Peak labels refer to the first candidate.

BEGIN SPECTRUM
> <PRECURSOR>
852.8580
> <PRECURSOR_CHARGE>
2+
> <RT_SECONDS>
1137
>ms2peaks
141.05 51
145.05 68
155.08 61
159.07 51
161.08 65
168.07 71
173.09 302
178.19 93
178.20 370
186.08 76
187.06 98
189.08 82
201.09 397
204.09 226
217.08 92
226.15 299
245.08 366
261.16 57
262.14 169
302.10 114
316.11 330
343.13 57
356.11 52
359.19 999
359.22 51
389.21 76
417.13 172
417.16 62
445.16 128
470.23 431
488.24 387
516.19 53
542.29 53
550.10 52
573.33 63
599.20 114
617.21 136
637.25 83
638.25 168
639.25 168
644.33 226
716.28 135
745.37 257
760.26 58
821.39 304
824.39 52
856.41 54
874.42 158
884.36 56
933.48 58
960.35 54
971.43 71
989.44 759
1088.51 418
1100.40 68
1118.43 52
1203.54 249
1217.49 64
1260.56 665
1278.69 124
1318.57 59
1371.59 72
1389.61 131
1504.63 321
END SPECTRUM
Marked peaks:
262.14 → y2
359.19 → y3
488.24 → y4
644.33 → y6
745.37 → y7
874.42 → y8
989.44 → y9
1088.51 → y10
1203.54 → y11
1260.56 → y12
1389.61 → y13
1504.63 → y14
201.09 → b2
316.11 → b3
445.16 → b4
617.21 → b6
716.28 → b7
960.35 → b9
1217.49 → b12
470.23 → y4-H2O
856.41 → y8-H2O
971.43 → y9-H2O
1371.59 → y13-H2O
599.20 → b6-H2O
1100.40 → b11-H2O
173.09 → a2
417.16 → a4
217.08 → int(ED-CO)
226.15 → int(PK)
245.08 → int(ED)
302.10 → int(DEG)
417.13 → int(DEGD)
Hits:
#1 AEDEGDVDETGVEPKD (very high, 99%)
Modifications: none | Precursor error: +0.3 ppm | Intensity explained: 73% | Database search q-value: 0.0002 | Protein match: NAC-A/B domain-containing protein (LOC112276148, A0A2K1IIA5) | Location: 160-175 | Measured neutral mass: 1703.701 Da

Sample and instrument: The sample was taken from Physcomitrium patens. The peptides under study were measured in the absence of a protease digestion step. Instrument: Q Exactive HF, HCD.